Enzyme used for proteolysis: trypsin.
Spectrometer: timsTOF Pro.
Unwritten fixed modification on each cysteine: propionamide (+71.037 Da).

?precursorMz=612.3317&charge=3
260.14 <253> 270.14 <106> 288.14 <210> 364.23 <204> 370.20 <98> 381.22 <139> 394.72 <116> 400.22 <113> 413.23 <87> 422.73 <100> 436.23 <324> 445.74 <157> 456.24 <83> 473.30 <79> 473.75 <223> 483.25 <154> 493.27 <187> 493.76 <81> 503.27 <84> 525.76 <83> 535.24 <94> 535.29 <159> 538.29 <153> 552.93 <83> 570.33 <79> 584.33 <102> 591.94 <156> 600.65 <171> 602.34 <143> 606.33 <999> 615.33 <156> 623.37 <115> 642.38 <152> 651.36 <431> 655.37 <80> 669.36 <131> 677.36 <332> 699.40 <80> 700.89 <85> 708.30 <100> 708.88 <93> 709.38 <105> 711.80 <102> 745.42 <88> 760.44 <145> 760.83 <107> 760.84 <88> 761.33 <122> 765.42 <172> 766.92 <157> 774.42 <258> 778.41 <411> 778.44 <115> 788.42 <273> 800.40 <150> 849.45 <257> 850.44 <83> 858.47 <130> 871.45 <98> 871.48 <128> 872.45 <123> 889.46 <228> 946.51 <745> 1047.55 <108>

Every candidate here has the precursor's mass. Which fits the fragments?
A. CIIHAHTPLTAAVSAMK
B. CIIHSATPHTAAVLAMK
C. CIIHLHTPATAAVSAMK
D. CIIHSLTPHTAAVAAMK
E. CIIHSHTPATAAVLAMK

Answer: C
Series b and y, matched ions: 9 for A, 4 for B, 18 for C, 3 for D and 3 for E.

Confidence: firm, 99%
Fragment assignments: 436.23 y(4)+, 535.29 y(5)+, 606.33 y(6)+, 677.36 y(7)+, 778.41 y(8)+, 849.45 y(9)+, 946.51 y(10)+, 473.75 y(10)++, 1047.55 y(11)+, 774.42 y(15)++, 288.14 b(2)+, 538.29 b(4)+, 651.36 b(5)+, 788.42 b(6)+, 394.72 b(6)++, 889.46 b(7)+, 493.76 b(8)++, 615.33 b(11)++, 708.88 y(14)-H2O++, 709.38 y(14)-NH3++, 765.42 y(15)-H2O++, 871.45 b(7)-H2O+, 260.14 a(2)+, 623.37 a(5)+, 270.14 TPA internal, 364.23 IIH internal